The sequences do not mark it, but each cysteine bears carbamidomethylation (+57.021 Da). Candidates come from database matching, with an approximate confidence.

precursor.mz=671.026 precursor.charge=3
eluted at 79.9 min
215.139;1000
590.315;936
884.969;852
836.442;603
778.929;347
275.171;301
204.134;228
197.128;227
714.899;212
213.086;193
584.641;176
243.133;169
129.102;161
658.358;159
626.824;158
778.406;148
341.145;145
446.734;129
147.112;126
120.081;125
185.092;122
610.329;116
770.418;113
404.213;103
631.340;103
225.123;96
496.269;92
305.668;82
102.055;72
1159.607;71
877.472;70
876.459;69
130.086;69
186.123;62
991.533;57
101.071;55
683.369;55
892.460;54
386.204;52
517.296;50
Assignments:
147.112  y_1 +K
204.134  y_2 +G
275.171  y_3 +A
404.213  y_4 +E
517.296  y_5 +I
631.340  y_6 +N
778.406  y_7 +F
877.472  y_8 +V
1159.607  y_11 +PGQ
658.358  y_12(2+) +R
714.899  y_13(2+) +L
778.929  y_14(2+) +Q
836.442  y_15(2+) +D
884.969  y_16(2+) +P
590.315  y_16(3+)
243.133  b_2 +EL
129.102  y_1-H2O
130.086  y_1-NH3
186.123  y_2-H2O
386.204  y_4-H2O
770.418  y_14-NH3(2+)
876.459  y_16-NH3(2+)
225.123  b_2-H2O
102.055  a_1
215.139  a_2
185.092  int. PD-CO
213.086  int. PD
341.145  int. PDQ
610.329  int. PDQLR
101.071  imm Q
120.081  imm F
Match: ELPDQLRPGQVFNIEAGK (0.99)
PTMs: none
Chemical formula: C89H143N25O28
Share of listed intensity explained: 87%
Bonds covered: 14 of 17
Species: Marchantia polymorpha
Precursor neutral mass: 2010.056 Da
Stretches of unproven order: E1-L2, P8-Q10

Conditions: Source organism: Marchantia polymorpha. Recorded for this sample: run type: fraction series; material: thallus with rhizoids; pooled conditions: Tak-1, Tak-2, Mpfer-1, Mpmri-1; extract: strong cation exchange fractionation; fraction: SCX fraction 8. Digested with trypsin. Data were collected with HCD fragmentation on Q Exactive Plus.